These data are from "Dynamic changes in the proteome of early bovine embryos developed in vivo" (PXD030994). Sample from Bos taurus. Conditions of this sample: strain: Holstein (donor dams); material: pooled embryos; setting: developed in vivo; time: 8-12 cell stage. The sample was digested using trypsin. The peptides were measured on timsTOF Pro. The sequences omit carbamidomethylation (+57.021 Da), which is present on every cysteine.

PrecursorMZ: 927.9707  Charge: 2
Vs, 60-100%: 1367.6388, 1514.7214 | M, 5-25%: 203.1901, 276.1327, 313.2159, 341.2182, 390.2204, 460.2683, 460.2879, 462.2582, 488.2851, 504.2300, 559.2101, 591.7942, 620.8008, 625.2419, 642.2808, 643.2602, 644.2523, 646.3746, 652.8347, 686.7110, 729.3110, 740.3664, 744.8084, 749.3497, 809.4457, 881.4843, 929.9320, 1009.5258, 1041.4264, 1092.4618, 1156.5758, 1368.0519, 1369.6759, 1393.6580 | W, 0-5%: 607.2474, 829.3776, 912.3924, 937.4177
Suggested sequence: AGLVFPNM[Oxidation]EAYAISLSR
Est. probability: 0.90
Modifications: oxidation on M8
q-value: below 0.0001
Order not shown by the fragments: A1-V4, P6-N7, E9-A10, A12-I13, S14-R17
Matched peaks:
341.2182  b4
460.2879  a5
462.2582  y4
488.2851  b5
646.3746  y6
749.3497  y13-NH3²⁺
809.4457  y7
829.3776  b8-NH3
1009.5258  y9
1156.5758  y10
1367.6388  y12
1393.6580  b13
1514.7214  y13